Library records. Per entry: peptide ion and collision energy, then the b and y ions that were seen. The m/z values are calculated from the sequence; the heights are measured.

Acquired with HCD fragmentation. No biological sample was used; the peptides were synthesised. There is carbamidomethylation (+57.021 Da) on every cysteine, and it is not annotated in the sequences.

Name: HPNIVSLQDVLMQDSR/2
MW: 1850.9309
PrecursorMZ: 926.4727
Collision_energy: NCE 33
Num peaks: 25
175.119 22 y1+
235.119 100 b2+
262.151 65 y2+
349.162 4 b3+
377.178 6 y3+
462.246 5 b4+
505.237 7 y4+
561.314 8 b5+
636.277 9 y5+
749.361 15 y6+
839.417 3 b15++
848.429 42 y7+
857.943 6 y15++
889.489 3 b8+
963.456 23 y8+
1004.516 5 b9+
1091.515 27 y9+
1103.584 3 b10+
1204.599 23 y10+
1291.631 92 y11+
1390.699 51 y12+
1503.784 53 y13+
1590.794 4 b14+
1617.827 57 y14+
1714.879 26 y15+

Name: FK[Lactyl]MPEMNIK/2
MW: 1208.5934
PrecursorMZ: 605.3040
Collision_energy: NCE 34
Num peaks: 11
147.113 17 y1+
260.197 6 y2+
348.192 90 b2+
374.240 15 y3+
479.232 13 b3+
505.280 22 y4+
634.323 5 y5+
705.328 3 b5+
731.376 100 y6+
862.416 70 y7+
1062.532 8 y8+

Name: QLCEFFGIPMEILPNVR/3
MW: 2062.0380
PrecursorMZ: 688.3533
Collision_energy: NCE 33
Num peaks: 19
175.119 29 y1+
242.150 10 b2+
243.145 3 y4++
274.187 4 y2+
299.687 3 y5++
388.230 3 y3+
402.181 6 b3+
485.283 100 y4+
531.223 7 b4+
534.797 25 y9++
598.367 56 y5+
678.292 12 b5+
711.451 57 y6+
825.360 3 b6+
840.494 94 y7+
882.381 23 b7+
971.534 58 y8+
995.466 13 b8+
1068.587 96 y9+

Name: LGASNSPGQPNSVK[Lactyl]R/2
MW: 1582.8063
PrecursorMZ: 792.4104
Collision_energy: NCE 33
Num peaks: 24
171.113 8 b2+
175.119 8 y1+
242.150 6 b3+
329.182 4 b4+
375.235 6 y2+
443.225 4 b5+
474.303 2 y3+
527.786 9 y9++
530.257 5 b6+
561.336 5 y4+
571.302 2 y10++
627.310 1 b7+
675.378 3 y5+
684.331 1 b8+
772.431 74 y6+
812.390 3 b9+
900.490 5 y7+
957.511 12 y8+
1054.564 100 y9+
1141.596 23 y10+
1255.639 10 y11+
1342.671 4 y12+
1413.708 1 y13+
1470.729 1 y14+

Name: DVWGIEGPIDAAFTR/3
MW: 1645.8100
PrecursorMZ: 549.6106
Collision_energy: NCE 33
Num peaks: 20
175.119 22 y1+
212.121 2 y3++
215.103 19 b2+
276.167 13 y2+
397.214 3 y7++
401.182 6 b3+
423.235 42 y3+
445.740 6 y8++
458.203 32 b4+
494.272 55 y4+
565.309 65 y5+
571.287 8 b5+
680.336 100 y6+
757.352 12 b7+
793.420 20 y7+
890.473 21 y8+
947.495 36 y9+
1076.537 20 y10+
1189.621 3 y11+
1246.643 7 y12+

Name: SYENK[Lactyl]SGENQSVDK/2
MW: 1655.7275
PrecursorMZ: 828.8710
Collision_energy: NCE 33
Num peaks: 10
147.113 56 y1+
251.103 89 b2+
262.140 45 y2+
361.208 16 y3+
448.240 32 y4+
576.299 16 y5+
690.342 21 y6+
694.304 23 b5+
876.406 56 y8+
963.438 100 y9+

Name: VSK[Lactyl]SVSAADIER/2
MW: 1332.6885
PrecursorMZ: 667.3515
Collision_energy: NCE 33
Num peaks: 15
175.119 23 y1+
187.108 5 b2+
304.162 5 y2+
387.224 8 b3+
417.246 17 y3+
474.256 6 b4+
532.273 5 y4+
574.301 3 y10++
603.310 16 y5+
674.347 28 y6+
761.379 90 y7+
860.447 46 y8+
947.479 100 y9+
1147.595 15 y10+
1234.627 7 y11+

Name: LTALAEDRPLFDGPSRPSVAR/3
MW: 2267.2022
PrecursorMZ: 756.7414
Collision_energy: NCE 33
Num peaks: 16
175.119 9 y1+
215.139 2 b2+
286.176 2 b3+
399.260 1 b4+
435.251 1 y8++
463.762 100 y9++
529.309 5 y5+
699.878 3 y13++
777.929 1 y14++
870.457 4 b16++
870.468 4 b8+
926.517 1 y9+
962.500 2 b18++
1012.034 1 b19++
1047.553 3 b20++
1342.700 38 b12+